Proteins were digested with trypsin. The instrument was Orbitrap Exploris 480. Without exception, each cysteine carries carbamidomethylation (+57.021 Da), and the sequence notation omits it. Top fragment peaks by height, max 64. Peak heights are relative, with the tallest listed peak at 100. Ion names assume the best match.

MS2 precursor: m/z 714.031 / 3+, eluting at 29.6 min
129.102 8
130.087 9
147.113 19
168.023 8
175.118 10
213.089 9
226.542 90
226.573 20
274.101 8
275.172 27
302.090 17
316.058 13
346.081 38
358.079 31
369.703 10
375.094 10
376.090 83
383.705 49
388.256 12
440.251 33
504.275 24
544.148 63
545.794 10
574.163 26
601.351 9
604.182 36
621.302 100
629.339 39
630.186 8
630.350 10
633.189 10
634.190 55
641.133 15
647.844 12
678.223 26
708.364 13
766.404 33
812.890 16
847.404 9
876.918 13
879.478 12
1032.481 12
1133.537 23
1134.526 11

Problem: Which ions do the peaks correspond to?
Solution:
y1-H2O 129.10
y1-NH3 130.09
y1 147.11
y3 275.17
b6++ 383.71
y4 388.26
b7++ 440.25
b8++ 504.28
b9-H2O++ 545.79
a5 601.35
b5 629.34
y6 630.35
precursor-NH3+++ 708.36
b6 766.40
b14++ 812.89
y8 847.40
b15++ 876.92
b7 879.48
y10 1032.48
y11 1133.54

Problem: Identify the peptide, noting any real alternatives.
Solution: MREIVHLQTGQCGNQIGAK [very high, 99%]

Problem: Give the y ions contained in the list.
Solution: y1, y3, y4, y6, y8, y10 and y11.

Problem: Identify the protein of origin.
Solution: Tubulin beta chain (DAEQUDRAFT_731138, A0A165MI46, Daedalea quercina), residues 1 to 19; the same sequence is also encoded elsewhere (other genes: 1).

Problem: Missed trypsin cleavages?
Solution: 1, on the C-terminal side of R2.

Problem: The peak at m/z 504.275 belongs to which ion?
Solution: m/z 504.275 is labelled b8++, which refers to the first 8 residues (MREIVHLQ), charge 2+.